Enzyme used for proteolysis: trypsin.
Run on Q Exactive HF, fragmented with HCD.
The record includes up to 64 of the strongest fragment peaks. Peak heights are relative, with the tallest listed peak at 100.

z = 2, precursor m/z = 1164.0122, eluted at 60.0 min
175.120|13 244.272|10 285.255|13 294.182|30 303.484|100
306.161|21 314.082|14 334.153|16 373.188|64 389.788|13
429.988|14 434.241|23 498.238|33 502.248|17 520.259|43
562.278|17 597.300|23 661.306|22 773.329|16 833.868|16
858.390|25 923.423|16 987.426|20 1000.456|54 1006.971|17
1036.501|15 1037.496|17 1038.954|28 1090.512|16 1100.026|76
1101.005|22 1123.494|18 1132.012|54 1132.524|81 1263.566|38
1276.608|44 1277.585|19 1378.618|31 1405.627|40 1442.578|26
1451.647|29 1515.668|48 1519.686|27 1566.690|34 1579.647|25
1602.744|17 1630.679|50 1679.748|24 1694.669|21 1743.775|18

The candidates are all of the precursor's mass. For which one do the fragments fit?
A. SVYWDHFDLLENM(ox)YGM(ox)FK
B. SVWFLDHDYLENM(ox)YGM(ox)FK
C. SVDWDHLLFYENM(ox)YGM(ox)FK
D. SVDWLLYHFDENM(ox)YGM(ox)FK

B: SVWFLDHDYLENM(ox)YGM(ox)FK.

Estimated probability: 99%
Interpreted peaks: y2 = 294.18, y4 = 498.24, y5 = 661.31, y11 = 1442.58, y12 = 1579.65, y13 = 1694.67, b3 = 373.19, b4 = 520.26, b8 = 1000.46, b10 = 1276.61, b11 = 1405.63, b12 = 1519.69, b13^2 = 833.87, y4-64 = 434.24, y5-64 = 597.30, y7-64 = 858.39, y8-64 = 987.43, y12-64 = 1515.67, y13-64 = 1630.68, y14-64 = 1743.78, b4-18 = 502.25, p-64^2 = 1132.01, p-64^2 M+1 = 1132.52